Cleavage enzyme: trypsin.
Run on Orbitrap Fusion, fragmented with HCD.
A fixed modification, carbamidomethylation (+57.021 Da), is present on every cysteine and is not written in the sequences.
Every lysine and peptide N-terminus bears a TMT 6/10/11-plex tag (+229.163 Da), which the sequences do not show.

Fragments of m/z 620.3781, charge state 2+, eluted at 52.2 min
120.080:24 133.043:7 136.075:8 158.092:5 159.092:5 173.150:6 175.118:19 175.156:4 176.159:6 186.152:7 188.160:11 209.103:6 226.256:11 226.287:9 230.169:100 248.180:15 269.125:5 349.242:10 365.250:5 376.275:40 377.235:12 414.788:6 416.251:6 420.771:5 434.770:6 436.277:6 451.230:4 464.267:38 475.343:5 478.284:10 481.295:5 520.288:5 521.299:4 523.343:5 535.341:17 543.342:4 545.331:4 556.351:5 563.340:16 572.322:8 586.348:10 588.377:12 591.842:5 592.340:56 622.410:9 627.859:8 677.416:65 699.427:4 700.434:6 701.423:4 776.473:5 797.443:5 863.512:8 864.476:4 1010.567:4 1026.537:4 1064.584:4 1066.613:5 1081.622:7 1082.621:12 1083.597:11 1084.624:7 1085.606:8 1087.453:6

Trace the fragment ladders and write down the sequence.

The neutral mass of the precursor (m/z 620.3781, 2+) is 1238.742 Da.

In the y series, reading runs from the C-terminus and begins at water plus a proton (19.018):
y1 376.275: +357.257 = K(+229.16)
y2 523.343: +147.068 = F
y4 677.416: +154.073 = a gap (could be G + P, in either order)
y5 776.473: +99.057 = V
y6 863.512: +87.039 = S
What remains between the final y ion and the whole peptide (MH+)? 376.24 = F with the terminal +229.16

b ladder, read from the N-terminal end, beginning with a proton (1.007):
b1 377.235: +376.228 = F with the terminal +229.16
b2 464.267: +87.032 = S
b3 563.340: +99.073 = V
b(n) 864.476: +301.136 = residues left unassigned
From the final b ion to the whole peptide (MH+ minus water): 357.26 = K(+229.16)

These steps get as far as FSV(154.073 Da)FK, leaving the gaps open.

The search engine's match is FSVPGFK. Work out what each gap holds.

PG accounts for the 154.073 gap (calc. 154.074).
The whole peptide comes to 1238.743 Da, against 1238.742 measured.

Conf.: 98%
Annotation:
| m/z | ion |
|---|---|
| 230.169 | intact tag |
| 677.416 | y4 |
| 376.275 | y1 |
| 464.267 | b2 |
| 120.080 | F immonium |
| 535.341 | a3 |
| 563.340 | b3 |
| 377.235 | b1 |
| 349.242 | a1 |
| 863.512 | y6 |
| 436.277 | a2 |
| 523.343 | y2 |
| 776.473 | y5 |
| 545.331 | b3-H2O |
| 864.476 | b6 |